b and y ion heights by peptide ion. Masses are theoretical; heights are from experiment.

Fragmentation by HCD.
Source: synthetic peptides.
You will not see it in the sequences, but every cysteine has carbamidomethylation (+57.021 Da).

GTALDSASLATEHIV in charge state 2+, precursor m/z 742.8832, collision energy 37
(118.086 3) (y1+)
(159.076 23) (b2+)
(230.114 47) (b3+)
(231.170 9) (y2+)
(343.198 12) (b4+)
(368.229 100) (y3+)
(458.225 4) (b5+)
(497.272 23) (y4+)
(545.257 14) (b6+)
(598.320 29) (y5+)
(669.357 32) (y6+)
(714.372 4) (y14++)
(782.441 13) (y7+)
(816.410 23) (b9+)
(869.473 32) (y8+)
(887.447 49) (b10+)
(940.510 15) (y9+)
(1027.542 25) (y10+)
(1142.569 27) (y11+)

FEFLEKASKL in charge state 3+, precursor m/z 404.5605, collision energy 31
(132.102 26) (y1+)
(260.197 31) (y2+)
(273.684 5) (y5++)
(277.118 100) (b2+)
(338.205 5) (y6++)
(347.229 31) (y3+)
(394.747 23) (y7++)
(418.266 46) (y4+)
(424.187 15) (b3+)
(468.282 27) (y8++)
(546.361 60) (y5+)
(675.404 71) (y6+)
(788.488 51) (y7+)
(935.556 5) (y8+)

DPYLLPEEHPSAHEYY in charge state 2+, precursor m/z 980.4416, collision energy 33
(182.081 3) (y1+)
(213.087 22) (b2+)
(345.145 3) (y2+)
(376.150 100) (b3+)
(489.234 45) (b4+)
(602.318 14) (b5+)
(611.246 4) (y4+)
(679.786 3) (y11++)
(682.283 1) (y5+)
(736.328 1) (y12++)
(769.315 2) (y6+)
(866.368 20) (y7+)
(1003.427 4) (y8+)
(1132.469 2) (y9+)
(1261.512 1) (y10+)
(1358.565 17) (y11+)
(1471.649 2) (y12+)
(1584.733 1) (y13+)

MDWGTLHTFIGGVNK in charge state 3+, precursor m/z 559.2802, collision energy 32
(147.113 25) (y1+)
(247.075 66) (b2+)
(261.156 56) (y2+)
(360.224 7) (y3+)
(417.246 10) (y4+)
(421.187 1) (b7++)
(433.154 4) (b3+)
(474.267 62) (y5+)
(486.767 40) (y9++)
(490.175 2) (b4+)
(543.309 13) (y10++)
(587.351 32) (y6+)
(593.833 16) (y11++)
(622.343 78) (y12++)
(715.383 100) (y13++)
(734.420 31) (y7+)
(772.896 81) (y14++)
(835.467 59) (y8+)
(841.366 2) (b7+)
(942.414 2) (b8+)
(972.526 49) (y9+)
(1085.610 12) (y10+)
(1089.482 2) (b9+)
(1243.679 11) (y12+)

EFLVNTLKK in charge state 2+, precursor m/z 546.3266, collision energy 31
(147.113 61) (y1+)
(275.208 23) (y2+)
(277.118 56) (b2+)
(351.729 11) (y6++)
(388.292 10) (y3+)
(390.202 15) (b3+)
(408.271 35) (y7++)
(481.805 18) (y8++)
(489.271 8) (b4+)
(489.340 17) (y4+)
(603.382 87) (y5+)
(702.451 100) (y6+)
(815.535 88) (y7+)

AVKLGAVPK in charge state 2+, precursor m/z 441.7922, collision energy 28
(147.113 8) (y1+)
(171.113 17) (b2+)
(244.166 100) (y2+)
(299.208 5) (b3+)
(320.213 1) (b7++)
(343.234 5) (y3+)
(356.739 83) (y7++)
(368.739 1) (b8++)
(406.274 15) (y8++)
(412.292 14) (b4+)
(414.271 2) (y4+)
(469.313 48) (b5+)
(471.293 39) (y5+)
(540.350 8) (b6+)
(584.377 63) (y6+)
(639.419 27) (b7+)
(712.472 62) (y7+)
(736.472 1) (b8+)
(811.540 1) (y8+)

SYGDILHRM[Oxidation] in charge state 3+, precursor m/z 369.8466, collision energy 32
(166.053 9) (y1+)
(230.110 19) (y3++)
(251.103 5) (b2+)
(286.652 19) (y4++)
(322.154 22) (y2+)
(343.194 12) (y5++)
(400.708 5) (y6++)
(423.151 2) (b4+)
(429.219 16) (y7++)
(459.213 100) (y3+)
(572.297 72) (y4+)
(685.381 8) (y5+)
(800.408 3) (y6+)
(857.430 4) (y7+)

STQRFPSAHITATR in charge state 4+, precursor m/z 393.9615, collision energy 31
(175.119 17) (y1+)
(189.087 8) (b2+)
(237.127 3) (b4++)
(276.167 2) (y2+)
(347.204 18) (y3+)
(349.701 26) (y6++)
(385.219 11) (y7++)
(428.735 10) (y8++)
(448.251 100) (y4+)
(462.253 24) (y12+++)
(473.247 12) (b4+)
(477.262 20) (y9++)
(495.936 16) (y13+++)
(550.796 2) (y10++)
(561.336 63) (y5+)
(620.315 6) (b5+)
(698.394 9) (y6+)
(769.432 5) (y7+)
(856.464 5) (y8+)
(875.437 2) (b8+)

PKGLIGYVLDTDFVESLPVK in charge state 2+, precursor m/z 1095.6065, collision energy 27
(147.113 7) (y1+)
(226.155 30) (b2+)
(283.176 10) (b3+)
(343.234 100) (y3+)
(396.261 31) (b4+)
(456.318 9) (y4+)
(509.345 75) (b5+)
(543.350 20) (y5+)
(566.366 20) (b6+)
(672.393 13) (y6+)
(710.380 2) (b13++)
(729.429 41) (b7+)
(771.461 5) (y7+)
(824.435 2) (b15++)
(828.498 50) (b8+)
(867.951 6) (b16++)
(897.980 2) (y16++)
(918.529 14) (y8+)
(924.493 3) (b17++)
(941.582 24) (b9+)
(983.033 3) (y18++)
(1022.554 5) (b19++)
(1033.556 6) (y9+)
(1047.080 10) (y19++)
(1056.609 22) (b10+)
(1134.604 24) (y10+)
(1157.656 4) (b11+)
(1249.631 29) (y11+)
(1272.683 10) (b12+)
(1362.715 44) (y12+)
(1419.752 3) (b13+)
(1461.784 30) (y13+)
(1518.820 6) (b14+)
(1624.847 13) (y14+)
(1647.863 6) (b15+)
(1681.868 52) (y15+)
(1734.895 3) (b16+)
(1794.952 13) (y16+)
(1847.979 22) (b17+)
(1965.058 7) (y18+)

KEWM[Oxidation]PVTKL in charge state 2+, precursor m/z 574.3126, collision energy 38
(132.102 18) (y1+)
(258.145 19) (b2+)
(260.197 82) (y2+)
(296.133 11) (b4++)
(361.245 49) (y3+)
(444.224 16) (b3+)
(460.313 5) (y4+)
(557.366 100) (y5+)
(591.260 55) (b4+)
(688.312 5) (b5+)
(704.401 13) (y6+)
(787.381 20) (b6+)
(888.428 17) (b7+)
(890.480 11) (y7+)
(1019.523 9) (y8+)

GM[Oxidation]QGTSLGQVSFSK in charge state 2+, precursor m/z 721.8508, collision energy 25
(147.113 8) (y1+)
(205.064 35) (b2+)
(234.145 23) (y2+)
(333.123 25) (b3+)
(381.213 18) (y3+)
(390.144 13) (b4+)
(468.245 56) (y4+)
(491.192 11) (b5+)
(567.314 26) (y5+)
(578.224 5) (b6+)
(619.822 53) (y12++)
(691.308 10) (b7+)
(693.340 7) (y13++)
(695.372 10) (y6+)
(748.329 1) (b8+)
(752.394 100) (y7+)
(865.478 35) (y8+)
(876.388 6) (b9+)
(952.510 68) (y9+)
(975.456 10) (b10+)
(1053.557 36) (y10+)
(1062.488 1) (b11+)
(1110.579 79) (y11+)
(1209.557 4) (b12+)
(1238.638 40) (y12+)
(1296.589 3) (b13+)